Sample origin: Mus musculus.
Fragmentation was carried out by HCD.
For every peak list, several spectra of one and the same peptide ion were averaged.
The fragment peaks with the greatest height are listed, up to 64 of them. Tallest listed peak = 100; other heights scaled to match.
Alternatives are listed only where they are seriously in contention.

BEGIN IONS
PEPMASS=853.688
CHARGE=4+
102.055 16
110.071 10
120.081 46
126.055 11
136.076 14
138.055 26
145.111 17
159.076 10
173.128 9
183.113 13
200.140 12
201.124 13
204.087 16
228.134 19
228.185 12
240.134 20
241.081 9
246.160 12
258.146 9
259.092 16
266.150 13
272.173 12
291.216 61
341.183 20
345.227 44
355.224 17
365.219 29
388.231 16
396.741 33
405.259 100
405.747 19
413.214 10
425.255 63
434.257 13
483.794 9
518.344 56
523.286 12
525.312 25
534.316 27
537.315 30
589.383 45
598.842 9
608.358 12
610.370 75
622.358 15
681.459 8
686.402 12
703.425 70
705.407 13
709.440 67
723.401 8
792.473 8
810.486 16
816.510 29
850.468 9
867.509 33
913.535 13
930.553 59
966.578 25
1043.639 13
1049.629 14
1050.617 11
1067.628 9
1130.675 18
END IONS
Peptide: (+144.10)-TVPPAVTGVTFLS(+79.97)GGQSEEEASINLNAINK(+144.10), probability 0.50 / (+144.10)-TVPPAVTGVTFLSGGQS(+79.97)EEEASINLNAINK(+144.10), probability 0.40
The fragments leave the site open.
Protein: Fructose-bisphosphate aldolase A (Aldoa, P05064)
Residues: 260-289
Fragment assignments (top candidate):
405.259	y2
610.370	b5
703.425	y5
709.440	b6
291.216	y1
930.553	y7
518.344	y3
120.081	imm. F
589.383	y4
345.227	b2
867.509	b8
365.219	int VPPA
816.510	y6
525.312	int PAVTGV
966.578	b9
240.134	int VTG-H2O
228.134	int IN
1130.675	y9
145.111	whole tag
810.486	b7
388.231	y2-NH3
259.092	int EE
102.055	imm. E
201.124	int VT
183.113	int VT-H2O
913.535	y7-NH3
1043.639	y8
266.150	int PPA
686.402	y5-NH3
200.140	int IN-CO
523.286	int PPAVTG
246.160	b1
413.214	int NLNA
159.076	int TG
173.128	int VT-CO
258.146	int VTG
1067.628	b10
241.081	int EE-H2O
792.473	b7-H2O